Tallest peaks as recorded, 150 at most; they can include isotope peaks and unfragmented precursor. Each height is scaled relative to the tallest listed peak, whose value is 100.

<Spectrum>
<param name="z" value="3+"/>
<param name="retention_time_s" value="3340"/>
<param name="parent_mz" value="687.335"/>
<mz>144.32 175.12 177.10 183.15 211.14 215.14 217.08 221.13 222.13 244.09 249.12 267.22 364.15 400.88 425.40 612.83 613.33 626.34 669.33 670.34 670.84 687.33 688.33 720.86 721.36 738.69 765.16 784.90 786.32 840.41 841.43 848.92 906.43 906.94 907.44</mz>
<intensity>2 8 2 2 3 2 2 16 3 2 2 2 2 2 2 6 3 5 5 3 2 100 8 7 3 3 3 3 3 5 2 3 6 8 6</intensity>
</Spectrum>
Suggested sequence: TFDQQTDEELARPPAWR (90%)
Molecular formula: C90H134N26O30
Theoretical neutral mass: 2058.9759 Da
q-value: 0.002
Measured neutral mass: 2058.983 Da
Order not shown by the fragments: T1-F2, T6-D7, E8-R12, P13-W16
Ion assignments:
y1 175.12
internal TD 217.08
a2 221.13
a2 iso1 222.13
internal DQ 244.09
b2 249.12
b3 364.15
y10 2+ 612.83
y10 2+ iso1 613.33
y5 626.34
precursor 3+ 687.33
y12 2+ 720.86
y12 2+ iso1 721.36
y13 2+ 784.90
y14-NH3 2+ 840.41
y14 2+ 848.92
y15 2+ 906.43
y15 2+ iso1 906.94
y15 2+ iso2 907.44

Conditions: Digest: trypsin. Run on Q Exactive, fragmented with HCD.